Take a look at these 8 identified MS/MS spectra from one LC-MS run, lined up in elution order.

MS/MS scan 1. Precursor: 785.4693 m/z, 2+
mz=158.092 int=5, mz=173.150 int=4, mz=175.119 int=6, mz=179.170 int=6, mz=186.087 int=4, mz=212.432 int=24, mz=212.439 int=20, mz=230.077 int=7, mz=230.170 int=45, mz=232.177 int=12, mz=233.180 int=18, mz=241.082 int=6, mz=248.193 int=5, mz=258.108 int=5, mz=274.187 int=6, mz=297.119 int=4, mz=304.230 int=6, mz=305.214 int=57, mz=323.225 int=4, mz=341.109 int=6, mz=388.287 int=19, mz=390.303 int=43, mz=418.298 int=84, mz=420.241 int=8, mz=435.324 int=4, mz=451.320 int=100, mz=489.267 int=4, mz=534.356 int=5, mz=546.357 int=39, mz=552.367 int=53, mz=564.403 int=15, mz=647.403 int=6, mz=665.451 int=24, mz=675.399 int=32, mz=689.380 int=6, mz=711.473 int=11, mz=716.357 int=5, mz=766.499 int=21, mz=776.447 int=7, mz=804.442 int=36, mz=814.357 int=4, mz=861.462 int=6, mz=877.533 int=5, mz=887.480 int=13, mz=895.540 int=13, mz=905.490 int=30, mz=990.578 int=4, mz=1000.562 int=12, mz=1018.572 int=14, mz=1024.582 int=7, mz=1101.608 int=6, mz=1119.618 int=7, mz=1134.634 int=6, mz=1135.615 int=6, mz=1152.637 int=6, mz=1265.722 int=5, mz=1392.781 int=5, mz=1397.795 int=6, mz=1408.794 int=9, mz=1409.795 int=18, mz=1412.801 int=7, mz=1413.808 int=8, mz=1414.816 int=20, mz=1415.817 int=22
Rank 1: [+304.2071]-LQEETLTK[+304.2071]
Estimated confidence: very strong
Also possible: nothing close
Intensity explained: 63%
Bonds covered: 7 of 7
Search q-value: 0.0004
Taxon: Rattus norvegicus
Fragment ions: 451.320: y1; 552.367: y2; 665.451: y3; 766.499: y4; 895.540: y5; 1024.582: y6; 1152.637: y7; 418.298: b1; 546.357: b2; 675.399: b3; 804.442: b4; 905.490: b5; 1018.572: b6; 1119.618: b7; 534.356: y2-H2O; 877.533: y5-H2O; 1134.634: y7-H2O; 1135.615: y7-NH3; 887.480: b5-H2O; 1000.562: b6-H2O; 1101.608: b7-H2O; 390.303: a1; 647.403: a3; 776.447: a4; 990.578: a6; 258.108: internal QE; 305.214: intact tag

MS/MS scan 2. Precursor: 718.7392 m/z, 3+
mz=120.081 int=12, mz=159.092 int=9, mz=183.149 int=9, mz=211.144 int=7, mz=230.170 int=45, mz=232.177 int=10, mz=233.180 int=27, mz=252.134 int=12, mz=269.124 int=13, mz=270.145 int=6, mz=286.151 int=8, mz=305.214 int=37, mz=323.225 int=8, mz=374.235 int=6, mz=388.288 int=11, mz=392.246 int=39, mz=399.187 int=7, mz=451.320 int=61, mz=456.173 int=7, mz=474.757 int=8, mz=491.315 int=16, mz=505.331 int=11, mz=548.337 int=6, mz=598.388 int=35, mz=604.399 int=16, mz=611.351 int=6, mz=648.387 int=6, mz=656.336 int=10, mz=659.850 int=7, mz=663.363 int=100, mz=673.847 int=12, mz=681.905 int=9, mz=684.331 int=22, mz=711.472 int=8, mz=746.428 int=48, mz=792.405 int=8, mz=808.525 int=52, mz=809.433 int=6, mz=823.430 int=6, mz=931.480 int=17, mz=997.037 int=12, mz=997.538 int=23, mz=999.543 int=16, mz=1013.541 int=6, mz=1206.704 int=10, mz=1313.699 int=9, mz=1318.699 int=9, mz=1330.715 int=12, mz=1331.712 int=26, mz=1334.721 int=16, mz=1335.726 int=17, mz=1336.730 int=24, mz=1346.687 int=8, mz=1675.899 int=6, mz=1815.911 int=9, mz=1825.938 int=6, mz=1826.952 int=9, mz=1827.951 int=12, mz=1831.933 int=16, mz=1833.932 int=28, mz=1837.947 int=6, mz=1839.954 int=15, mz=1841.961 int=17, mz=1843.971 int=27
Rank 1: [+304.2071]-SVGDERPATEPLFK[+304.2071]
Estimated confidence: very strong
Also possible: nothing close
Intensity explained: 50%
Bonds covered: 10 of 13
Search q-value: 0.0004
Fragment ions: 451.320: y1; 598.388: y2; 711.472: y3; 808.525: y4; 1206.704: y8; 681.905: y9²⁺; 746.428: y10²⁺; 392.246: b1; 491.315: b2; 548.337: b3; 663.363: b4; 792.405: b5; 474.757: b6²⁺; 1346.687: b10; 673.847: b10²⁺; 931.480: b6-NH3; 1318.699: a10; 183.149: internal PL-CO; 211.144: internal PL; 252.134: internal PAT-H2O; 270.145: internal PAT; 286.151: internal ER; 399.187: internal PATE; 120.081: imm(F); 305.214: intact tag

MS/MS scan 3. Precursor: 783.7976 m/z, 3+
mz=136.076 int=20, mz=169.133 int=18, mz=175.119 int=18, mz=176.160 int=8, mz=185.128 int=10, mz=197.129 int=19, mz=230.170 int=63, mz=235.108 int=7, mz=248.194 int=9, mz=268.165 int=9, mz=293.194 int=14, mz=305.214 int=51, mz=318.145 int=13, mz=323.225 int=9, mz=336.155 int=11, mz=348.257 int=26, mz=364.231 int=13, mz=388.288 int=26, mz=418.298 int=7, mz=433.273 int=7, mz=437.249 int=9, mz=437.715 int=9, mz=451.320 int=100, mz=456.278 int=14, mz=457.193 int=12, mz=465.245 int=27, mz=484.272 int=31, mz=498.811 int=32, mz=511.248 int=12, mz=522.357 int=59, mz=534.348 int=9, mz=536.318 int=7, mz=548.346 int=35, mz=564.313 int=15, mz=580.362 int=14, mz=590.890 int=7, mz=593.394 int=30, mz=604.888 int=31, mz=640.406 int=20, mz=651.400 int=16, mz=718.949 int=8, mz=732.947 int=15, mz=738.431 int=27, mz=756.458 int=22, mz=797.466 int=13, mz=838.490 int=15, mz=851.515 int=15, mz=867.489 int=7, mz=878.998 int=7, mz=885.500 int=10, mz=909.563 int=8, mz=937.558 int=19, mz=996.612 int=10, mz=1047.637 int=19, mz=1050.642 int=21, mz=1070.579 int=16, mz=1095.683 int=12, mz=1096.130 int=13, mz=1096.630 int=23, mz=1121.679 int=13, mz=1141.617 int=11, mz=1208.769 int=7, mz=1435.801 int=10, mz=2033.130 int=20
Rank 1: [+304.2071]-C[+57.0215]VK[+304.2071]VLAGQEYAAK[+304.2071]
Estimated confidence: very strong
Also possible: nothing close
Intensity explained: 49%
Bonds covered: 11 of 12
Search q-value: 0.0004
Taxon: Rattus norvegicus
Fragment ions: 451.320: y1; 522.357: y2; 593.394: y3; 756.458: y4; 885.500: y5; 1070.579: y7; 1141.617: y8; 465.245: b1; 564.313: b2; 996.612: b3; 498.811: b3²⁺; 1095.683: b4; 548.346: b4²⁺; 1208.769: b5; 604.888: b5²⁺; 640.406: b6²⁺; 732.947: b8²⁺; 797.466: b9²⁺; 878.998: b10²⁺; 867.489: y5-H2O; 437.249: a1; 536.318: a2; 185.128: internal LA; 235.108: internal YA; 136.076: imm(Y); 305.214: intact tag

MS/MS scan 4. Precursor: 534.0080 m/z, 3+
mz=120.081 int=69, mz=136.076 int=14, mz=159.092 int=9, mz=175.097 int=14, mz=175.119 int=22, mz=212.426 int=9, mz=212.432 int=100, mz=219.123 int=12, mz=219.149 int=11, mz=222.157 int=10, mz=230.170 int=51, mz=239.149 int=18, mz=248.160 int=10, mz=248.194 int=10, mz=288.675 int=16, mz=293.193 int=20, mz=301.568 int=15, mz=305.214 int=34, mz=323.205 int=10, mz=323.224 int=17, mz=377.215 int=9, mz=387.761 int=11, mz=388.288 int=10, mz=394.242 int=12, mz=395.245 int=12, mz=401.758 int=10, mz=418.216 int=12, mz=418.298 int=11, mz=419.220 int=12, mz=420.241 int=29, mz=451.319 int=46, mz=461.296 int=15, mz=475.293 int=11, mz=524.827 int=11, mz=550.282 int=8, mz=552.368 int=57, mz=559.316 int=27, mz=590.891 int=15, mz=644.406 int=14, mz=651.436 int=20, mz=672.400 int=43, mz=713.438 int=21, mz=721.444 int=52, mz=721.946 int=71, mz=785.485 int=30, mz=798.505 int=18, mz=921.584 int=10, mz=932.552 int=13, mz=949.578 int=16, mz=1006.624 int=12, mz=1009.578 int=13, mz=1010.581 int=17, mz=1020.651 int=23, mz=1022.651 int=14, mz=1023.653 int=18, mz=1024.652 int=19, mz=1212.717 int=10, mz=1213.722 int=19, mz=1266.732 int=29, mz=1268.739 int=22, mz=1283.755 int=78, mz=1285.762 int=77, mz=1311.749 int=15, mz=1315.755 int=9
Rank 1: [+304.2071]-DRIIFVTK[+304.2071]
Estimated confidence: very strong
Also possible: nothing close
Intensity explained: 32%
Bonds covered: 6 of 7
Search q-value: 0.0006
Fragment ions: 451.319: y1; 552.368: y2; 651.436: y3; 798.505: y4; 590.891: y7²⁺; 420.241: b1; 288.675: b2²⁺; 401.758: b4²⁺; 949.578: b5; 475.293: b5²⁺; 524.827: b6²⁺; 559.316: b2-NH3; 672.400: b3-NH3; 785.485: b4-NH3; 932.552: b5-NH3; 921.584: a5; 120.081: imm(F); 305.214: intact tag

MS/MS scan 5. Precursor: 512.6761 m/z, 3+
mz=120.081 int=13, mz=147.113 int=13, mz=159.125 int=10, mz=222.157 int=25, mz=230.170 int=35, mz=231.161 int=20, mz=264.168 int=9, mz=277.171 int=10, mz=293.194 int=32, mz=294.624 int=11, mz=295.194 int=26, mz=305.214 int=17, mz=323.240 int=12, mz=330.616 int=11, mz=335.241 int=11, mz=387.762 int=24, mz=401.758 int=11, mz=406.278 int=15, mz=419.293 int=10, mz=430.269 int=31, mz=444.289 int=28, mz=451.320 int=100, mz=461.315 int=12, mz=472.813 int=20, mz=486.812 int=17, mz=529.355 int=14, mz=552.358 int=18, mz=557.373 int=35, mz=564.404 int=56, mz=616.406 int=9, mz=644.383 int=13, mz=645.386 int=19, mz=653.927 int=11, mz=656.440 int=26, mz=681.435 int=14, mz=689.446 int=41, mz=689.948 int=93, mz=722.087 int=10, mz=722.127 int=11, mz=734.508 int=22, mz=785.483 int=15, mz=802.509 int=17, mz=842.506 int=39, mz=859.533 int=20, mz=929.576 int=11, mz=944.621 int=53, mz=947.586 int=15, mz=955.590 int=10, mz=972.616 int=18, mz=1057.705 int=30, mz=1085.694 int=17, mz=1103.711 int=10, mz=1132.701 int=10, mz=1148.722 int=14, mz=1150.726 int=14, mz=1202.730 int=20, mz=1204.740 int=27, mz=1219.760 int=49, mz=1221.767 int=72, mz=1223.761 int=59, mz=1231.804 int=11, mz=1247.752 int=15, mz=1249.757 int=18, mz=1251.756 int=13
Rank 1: [+304.2071]-RIVEGILK[+304.2071]
Estimated confidence: very strong
Also possible: nothing close
Intensity explained: 40%
Bonds covered: 5 of 7
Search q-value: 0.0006
Fragment ions: 451.320: y1; 564.404: y2; 734.508: y4; 461.315: b1; 231.161: b1²⁺; 802.509: b4; 401.758: b4²⁺; 859.533: b5; 430.269: b5²⁺; 972.616: b6; 486.812: b6²⁺; 1085.694: b7; 472.813: y6-H2O²⁺; 529.355: y7-H2O²⁺; 557.373: b2-NH3; 656.440: b3-NH3; 785.483: b4-NH3; 842.506: b5-NH3; 955.590: b6-NH3; 944.621: a6; 1057.705: a7; 305.214: intact tag

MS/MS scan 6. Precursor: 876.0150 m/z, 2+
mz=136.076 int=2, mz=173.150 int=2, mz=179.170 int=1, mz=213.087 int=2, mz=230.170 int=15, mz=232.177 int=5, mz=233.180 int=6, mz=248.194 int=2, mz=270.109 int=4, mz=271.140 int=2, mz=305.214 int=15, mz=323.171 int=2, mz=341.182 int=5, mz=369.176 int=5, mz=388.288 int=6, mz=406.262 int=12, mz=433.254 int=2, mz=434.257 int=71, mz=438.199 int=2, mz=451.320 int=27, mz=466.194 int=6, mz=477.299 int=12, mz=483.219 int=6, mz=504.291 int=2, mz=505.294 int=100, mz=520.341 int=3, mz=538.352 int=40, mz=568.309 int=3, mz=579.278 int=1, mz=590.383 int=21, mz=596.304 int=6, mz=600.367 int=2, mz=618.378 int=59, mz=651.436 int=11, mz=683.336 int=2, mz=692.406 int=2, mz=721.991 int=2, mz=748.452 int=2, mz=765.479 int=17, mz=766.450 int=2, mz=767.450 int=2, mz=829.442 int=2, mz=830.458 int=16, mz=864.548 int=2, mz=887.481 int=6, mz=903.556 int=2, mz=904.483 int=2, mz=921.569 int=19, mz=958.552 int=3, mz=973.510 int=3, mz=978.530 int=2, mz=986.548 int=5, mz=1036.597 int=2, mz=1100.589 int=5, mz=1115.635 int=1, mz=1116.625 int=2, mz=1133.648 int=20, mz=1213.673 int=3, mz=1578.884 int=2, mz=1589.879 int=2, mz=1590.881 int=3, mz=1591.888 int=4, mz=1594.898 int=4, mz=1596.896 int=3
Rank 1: [+304.2071]-EALPDGVNISK[+304.2071]
Estimated confidence: very strong
Also possible: nothing close
Intensity explained: 84%
Bonds covered: 10 of 10
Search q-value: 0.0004
Taxon: Rattus norvegicus
Fragment ions: 451.320: y1; 538.352: y2; 651.436: y3; 765.479: y4; 864.548: y5; 921.569: y6; 1036.597: y7; 1133.648: y8; 434.257: b1; 505.294: b2; 618.378: b3; 830.458: b5; 887.481: b6; 986.548: b7; 1100.589: b8; 1213.673: b9; 520.341: y2-H2O; 748.452: y4-NH3; 903.556: y6-H2O; 1115.635: y8-H2O; 1116.625: y8-NH3; 600.367: b3-H2O; 406.262: a1; 477.299: a2; 590.383: a3; 958.552: a7; 213.087: internal PD; 270.109: internal PDG; 271.140: internal GVN; 369.176: internal PDGV; 483.219: internal PDGVN; 596.304: internal PDGVNI; 305.214: intact tag

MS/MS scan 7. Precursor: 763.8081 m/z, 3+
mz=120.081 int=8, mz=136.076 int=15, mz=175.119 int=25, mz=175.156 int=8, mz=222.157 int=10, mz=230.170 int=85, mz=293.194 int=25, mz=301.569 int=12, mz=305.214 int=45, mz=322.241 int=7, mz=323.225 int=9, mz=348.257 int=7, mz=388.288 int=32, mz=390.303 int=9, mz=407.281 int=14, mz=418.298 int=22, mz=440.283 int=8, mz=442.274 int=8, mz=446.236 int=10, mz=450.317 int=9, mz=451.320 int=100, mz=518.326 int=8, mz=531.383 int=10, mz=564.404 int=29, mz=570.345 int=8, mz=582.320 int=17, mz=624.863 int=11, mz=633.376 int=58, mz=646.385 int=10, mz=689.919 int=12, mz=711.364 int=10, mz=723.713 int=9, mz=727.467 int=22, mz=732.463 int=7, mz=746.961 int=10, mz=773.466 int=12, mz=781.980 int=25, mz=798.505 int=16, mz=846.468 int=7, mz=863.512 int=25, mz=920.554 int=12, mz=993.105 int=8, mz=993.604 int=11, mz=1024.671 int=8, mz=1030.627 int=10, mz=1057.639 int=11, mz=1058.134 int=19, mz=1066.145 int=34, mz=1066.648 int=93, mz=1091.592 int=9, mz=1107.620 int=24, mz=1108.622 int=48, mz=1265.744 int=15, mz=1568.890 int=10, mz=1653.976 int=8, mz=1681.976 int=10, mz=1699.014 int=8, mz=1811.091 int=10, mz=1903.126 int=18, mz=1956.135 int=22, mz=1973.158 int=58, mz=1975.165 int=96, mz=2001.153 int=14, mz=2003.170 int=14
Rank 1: [+304.2071]-K[+304.2071]GERADLIAYLK[+304.2071]
Estimated confidence: very strong
Also possible: nothing close
Intensity explained: 29%
Bonds covered: 6 of 11
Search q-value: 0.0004
Fragment ions: 451.320: y1; 564.404: y2; 727.467: y3; 798.505: y4; 1024.671: y6; 1265.744: b6; 633.376: b6²⁺; 689.919: b7²⁺; 781.980: b9²⁺; 863.512: b10²⁺; 624.863: b6-NH3²⁺; 773.466: b9-NH3²⁺; 136.076: imm(Y); 305.214: intact tag

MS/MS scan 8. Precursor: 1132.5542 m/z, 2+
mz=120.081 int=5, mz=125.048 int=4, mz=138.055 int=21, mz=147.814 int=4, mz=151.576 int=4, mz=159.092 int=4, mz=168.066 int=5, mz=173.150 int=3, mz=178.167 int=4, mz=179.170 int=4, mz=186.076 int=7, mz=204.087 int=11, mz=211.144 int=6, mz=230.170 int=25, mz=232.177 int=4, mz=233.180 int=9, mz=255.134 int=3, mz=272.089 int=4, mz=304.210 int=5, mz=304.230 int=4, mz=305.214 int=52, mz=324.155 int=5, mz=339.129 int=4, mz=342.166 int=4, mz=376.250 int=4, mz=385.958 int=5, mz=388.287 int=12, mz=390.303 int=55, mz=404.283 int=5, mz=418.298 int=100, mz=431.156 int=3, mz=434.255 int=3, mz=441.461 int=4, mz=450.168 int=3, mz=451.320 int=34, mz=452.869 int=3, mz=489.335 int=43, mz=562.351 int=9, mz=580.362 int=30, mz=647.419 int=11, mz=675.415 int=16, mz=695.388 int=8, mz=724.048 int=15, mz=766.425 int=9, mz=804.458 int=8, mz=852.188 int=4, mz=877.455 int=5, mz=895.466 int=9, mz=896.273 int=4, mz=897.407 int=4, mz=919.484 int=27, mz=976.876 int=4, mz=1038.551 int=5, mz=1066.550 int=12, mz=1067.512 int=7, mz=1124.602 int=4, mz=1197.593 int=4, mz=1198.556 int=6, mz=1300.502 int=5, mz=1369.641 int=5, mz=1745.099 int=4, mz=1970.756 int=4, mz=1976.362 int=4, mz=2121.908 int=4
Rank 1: [+304.2071]-IAWEDFMGDEADEK[+304.2071]
Estimated confidence: very strong
Also possible: nothing close
Intensity explained: 67%
Bonds covered: 12 of 13
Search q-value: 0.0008
Taxon: Rattus norvegicus
Fragment ions: 451.320: y1; 580.362: y2; 695.388: y3; 766.425: y4; 895.466: y5; 1067.512: y7; 1198.556: y8; 418.298: b1; 489.335: b2; 675.415: b3; 804.458: b4; 919.484: b5; 1066.550: b6; 1197.593: b7; 1369.641: b9; 562.351: y2-H2O; 877.455: y5-H2O; 390.303: a1; 647.419: a3; 1038.551: a6; 431.156: internal WED; 120.081: imm(F); 159.092: imm(W); 305.214: intact tag

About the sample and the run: Derived from Rattus norvegicus. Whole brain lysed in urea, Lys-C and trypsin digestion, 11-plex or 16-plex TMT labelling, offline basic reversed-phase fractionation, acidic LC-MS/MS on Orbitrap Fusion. Experimental condition: material: whole brain. Digestion was done with trypsin. Instrument: Orbitrap Fusion, HCD.